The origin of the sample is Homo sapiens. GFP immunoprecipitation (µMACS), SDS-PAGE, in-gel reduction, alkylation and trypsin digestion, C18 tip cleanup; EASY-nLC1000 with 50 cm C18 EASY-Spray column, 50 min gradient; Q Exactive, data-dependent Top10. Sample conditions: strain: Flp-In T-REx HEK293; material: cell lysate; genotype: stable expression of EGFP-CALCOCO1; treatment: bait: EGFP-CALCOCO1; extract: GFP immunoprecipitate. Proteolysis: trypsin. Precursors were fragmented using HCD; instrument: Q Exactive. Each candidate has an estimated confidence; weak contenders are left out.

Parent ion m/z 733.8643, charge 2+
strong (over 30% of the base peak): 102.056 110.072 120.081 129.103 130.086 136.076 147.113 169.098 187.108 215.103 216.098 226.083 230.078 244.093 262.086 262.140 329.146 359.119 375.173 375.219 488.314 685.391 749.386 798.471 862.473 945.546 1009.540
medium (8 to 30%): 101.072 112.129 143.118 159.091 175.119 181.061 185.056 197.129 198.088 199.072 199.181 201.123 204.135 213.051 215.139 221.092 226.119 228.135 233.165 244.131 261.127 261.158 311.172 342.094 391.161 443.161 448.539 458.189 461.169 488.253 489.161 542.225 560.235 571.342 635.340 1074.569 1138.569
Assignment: VDNEFLNM[+15.9949]LLDK, confident, 99%
Modifications: oxidation on M8; Calculated monoisotopic mass: 1465.7123 Da; Precursor error: +1.2 ppm; Matched intensity: 55%; Bond coverage: 9 of 11; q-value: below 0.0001; Source protein: SURP and G-patch domain-containing protein 2 (SUGP2, Q8IX01); Protein's organism: Homo sapiens
Ion assignments:
102.056	E immonium
120.081	F immonium
129.103	y(1)-H2O
130.086	y(1)-NH3
147.113	y(1)
187.108	a(2)
215.103	b(2)
244.131	y(2)-H2O
262.140	y(2)
329.146	b(3)
359.119	internal-DNE
375.173	internal-LNM[+15.9949]
391.161	internal-NEF
458.189	b(4)
488.253	internal-LNM[+15.9949]L
488.314	y(4)
571.342	y(5)-CH4SO
635.340	y(5)
685.391	y(6)-CH4SO
749.386	y(6)
798.471	y(7)-CH4SO
862.473	y(7)
945.546	y(8)-CH4SO
1009.540	y(8)